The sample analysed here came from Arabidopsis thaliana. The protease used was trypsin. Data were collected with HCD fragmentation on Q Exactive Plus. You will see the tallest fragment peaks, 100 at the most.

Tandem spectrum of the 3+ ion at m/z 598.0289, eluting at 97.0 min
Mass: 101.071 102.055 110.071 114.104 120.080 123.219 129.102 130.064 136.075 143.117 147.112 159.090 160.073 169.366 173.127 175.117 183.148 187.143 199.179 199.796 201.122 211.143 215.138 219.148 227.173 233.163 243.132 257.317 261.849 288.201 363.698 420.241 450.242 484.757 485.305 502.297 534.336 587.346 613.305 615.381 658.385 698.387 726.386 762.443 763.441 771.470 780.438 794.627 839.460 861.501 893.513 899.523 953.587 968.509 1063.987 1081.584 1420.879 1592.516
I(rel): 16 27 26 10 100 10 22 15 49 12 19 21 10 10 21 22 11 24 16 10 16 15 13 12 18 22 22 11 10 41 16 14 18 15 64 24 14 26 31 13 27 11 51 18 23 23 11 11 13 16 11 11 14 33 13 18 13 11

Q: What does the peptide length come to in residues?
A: 16 residues long.

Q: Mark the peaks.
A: y1 = 147.112; y4 = 485.305; y8 = 953.587; b5 = 450.242; b6 = 613.305; b7 = 726.386; b7²⁺ = 363.698; b8 = 839.460; b8²⁺ = 420.241; b9 = 968.509; b9²⁺ = 484.757; b10 = 1081.584; y1-H2O = 129.102; a7 = 698.387; immonium Q = 101.071; immonium E = 102.055; immonium H = 110.071; immonium Y = 136.075

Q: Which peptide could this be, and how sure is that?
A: HGGVVYILELLLPLQK
Chance of being right: 0.99

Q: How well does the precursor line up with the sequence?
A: Calc. m/z 598.0292, error -0.5 ppm.